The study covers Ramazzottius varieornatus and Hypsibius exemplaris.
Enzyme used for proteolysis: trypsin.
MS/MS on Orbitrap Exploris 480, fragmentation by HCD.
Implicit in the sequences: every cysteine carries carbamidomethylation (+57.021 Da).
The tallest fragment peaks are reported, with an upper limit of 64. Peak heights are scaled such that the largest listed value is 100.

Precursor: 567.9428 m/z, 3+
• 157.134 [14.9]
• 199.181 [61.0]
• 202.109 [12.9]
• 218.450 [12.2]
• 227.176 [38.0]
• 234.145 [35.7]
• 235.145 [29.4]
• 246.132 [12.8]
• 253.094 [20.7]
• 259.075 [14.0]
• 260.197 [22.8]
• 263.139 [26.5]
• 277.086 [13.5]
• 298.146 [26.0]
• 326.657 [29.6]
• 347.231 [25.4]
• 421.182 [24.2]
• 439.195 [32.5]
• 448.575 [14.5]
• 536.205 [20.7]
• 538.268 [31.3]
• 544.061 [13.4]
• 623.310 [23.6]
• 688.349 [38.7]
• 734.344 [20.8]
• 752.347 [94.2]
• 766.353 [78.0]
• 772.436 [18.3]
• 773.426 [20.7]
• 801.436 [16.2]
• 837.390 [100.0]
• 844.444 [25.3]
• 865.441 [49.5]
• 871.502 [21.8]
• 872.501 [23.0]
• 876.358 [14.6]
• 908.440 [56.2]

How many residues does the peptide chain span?
17 residues in total.

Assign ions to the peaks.
234.145 = y2 +SK; 347.231 = y3 +L; 623.310 = y5 +M(+15.99)E; 752.347 = y6 +E; 865.441 = y7 +I; 253.094 = b2 +HD; 439.195 = b4 +SV; 538.268 = b5 +V; 298.146 = b6(2+) +G; 326.657 = b7(2+) +G; 766.353 = b9 +GG; 837.390 = b10 +A; 688.349 = y6-CH4SO; 734.344 = y6-H2O; 801.436 = y7-CH4SO; 421.182 = b4-H2O; 259.075 = int(EM(+15.99)-H2O); 277.086 = int(EM(+15.99))

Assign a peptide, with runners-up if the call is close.
1) HDSVVGGGGAIEM(+15.99)ELSK, confident, 99%